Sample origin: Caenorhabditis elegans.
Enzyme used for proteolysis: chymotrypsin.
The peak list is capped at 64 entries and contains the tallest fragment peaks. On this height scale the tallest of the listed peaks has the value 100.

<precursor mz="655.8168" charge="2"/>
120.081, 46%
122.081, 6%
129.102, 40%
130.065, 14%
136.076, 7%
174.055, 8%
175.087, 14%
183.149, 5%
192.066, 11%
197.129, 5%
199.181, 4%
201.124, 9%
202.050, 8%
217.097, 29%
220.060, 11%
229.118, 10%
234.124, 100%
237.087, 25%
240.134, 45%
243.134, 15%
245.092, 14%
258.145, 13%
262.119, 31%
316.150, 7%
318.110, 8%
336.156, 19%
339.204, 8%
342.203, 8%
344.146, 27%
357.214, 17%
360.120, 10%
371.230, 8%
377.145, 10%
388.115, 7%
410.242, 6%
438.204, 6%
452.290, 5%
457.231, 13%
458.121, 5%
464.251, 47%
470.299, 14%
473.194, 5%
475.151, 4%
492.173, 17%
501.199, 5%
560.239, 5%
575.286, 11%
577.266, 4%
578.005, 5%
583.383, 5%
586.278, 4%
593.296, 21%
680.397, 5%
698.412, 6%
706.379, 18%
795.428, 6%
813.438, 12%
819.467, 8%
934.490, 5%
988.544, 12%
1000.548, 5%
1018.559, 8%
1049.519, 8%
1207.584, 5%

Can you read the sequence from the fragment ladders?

Precursor record: m/z 655.8168 | charge 2+ | neutral mass 1309.619 Da.

y series read C-terminus first; origin at water plus a proton (19.018):
y 237.087: +218.069 = a gap, perhaps A + M(+15.99), or M + S
y 336.156: +99.069 = V
y 464.251: +128.095 = K
y 593.296: +129.045 = E
y 706.379: +113.083 = L/I
y 819.467: +113.088 = L/I
y 934.490: +115.023 = D
y 1049.519: +115.029 = D
MH+ minus the last y ion: 261.11 = a gap, perhaps F + N

b series from the N-terminal end, starting value H+ (1.007):
b2 262.119: +261.112 = a gap, perhaps F + N
b3 377.145: +115.026 = D
b4 492.173: +115.028 = D

Putting the steps together: [261.112 Da]DDLLEKV[218.069 Da]. This is not a full sequence. L stands for leucine or isoleucine, which have the same mass.

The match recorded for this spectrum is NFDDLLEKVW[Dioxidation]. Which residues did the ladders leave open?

Gap 261.112 -> NF (261.111)
Gap 218.069 -> W[Dioxidation] (218.069)
Its calculated mass is 1309.619 Da, and the precursor gives 1309.619.

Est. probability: 90%
Identified fragments:
  120.08 immonium F
  201.12 internal DL-CO
  229.12 internal DL
  234.12 a(2)
  237.09 y(1)
  240.13 internal EK-H2O
  243.13 internal LE
  245.09 b(2)-NH3
  258.15 internal EK
  262.12 b(2)
  336.16 y(2)
  339.20 internal EKV-H2O
  342.20 internal DLL
  344.15 internal DDL
  357.21 internal EKV
  360.12 b(3)-NH3
  371.23 internal LEK
  377.15 b(3)
  457.23 internal DDLL
  464.25 y(3)
  470.30 internal LEKV
  475.15 b(4)-NH3
  492.17 b(4)
  575.29 y(4)-H2O
  593.30 y(4)
  706.38 y(5)
  819.47 y(6)
  934.49 y(7)
  1049.52 y(8)